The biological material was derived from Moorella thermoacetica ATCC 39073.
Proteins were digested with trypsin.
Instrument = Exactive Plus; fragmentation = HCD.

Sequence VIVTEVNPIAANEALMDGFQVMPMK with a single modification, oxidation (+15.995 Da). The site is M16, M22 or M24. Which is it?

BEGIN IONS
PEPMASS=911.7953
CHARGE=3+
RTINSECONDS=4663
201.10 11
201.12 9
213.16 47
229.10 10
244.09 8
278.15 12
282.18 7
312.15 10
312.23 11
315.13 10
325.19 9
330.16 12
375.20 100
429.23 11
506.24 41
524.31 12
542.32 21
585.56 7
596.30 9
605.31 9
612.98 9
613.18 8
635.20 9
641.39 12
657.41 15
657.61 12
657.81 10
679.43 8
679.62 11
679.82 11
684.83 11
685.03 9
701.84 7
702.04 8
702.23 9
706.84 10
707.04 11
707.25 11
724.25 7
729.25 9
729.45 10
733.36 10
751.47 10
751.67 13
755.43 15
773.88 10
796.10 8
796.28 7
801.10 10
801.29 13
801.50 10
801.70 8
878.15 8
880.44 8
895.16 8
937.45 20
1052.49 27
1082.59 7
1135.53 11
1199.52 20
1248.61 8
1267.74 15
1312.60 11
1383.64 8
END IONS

The observation of y4 at 506.24, y8 at 937.45 and y9 at 1052.49 is consistent with M16 and inconsistent with M22. Localization to M16 is in line with y3 at 375.20, y4 at 506.24 and y9 at 1052.49; localization to M24 is not. M16 bears the modification, and the peptide is VIVTEVNPIAANEALM[Oxidation]DGFQVMPMK.

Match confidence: 99%
Matched peaks: y2 278.15, y3 375.20, y4 506.24, y5 605.31, y6 733.36, y7 880.44, y8 937.45, y9 1052.49, y10 1199.52, y11 1312.60, y12 1383.64, b2 213.16, b3 312.23, b5 542.32, b6 641.39, b7 755.43, y10-CH4SO 1135.53, y11-CH4SO 1248.61, b5-H2O 524.31, internal MP-CO 201.10, internal VT 201.12, internal MP 229.10, internal NE 244.09, internal PIA 282.18, internal VTE-H2O 312.15, internal ANE 315.13, internal NPI 325.19, internal VTE 330.16, internal VTEV 429.23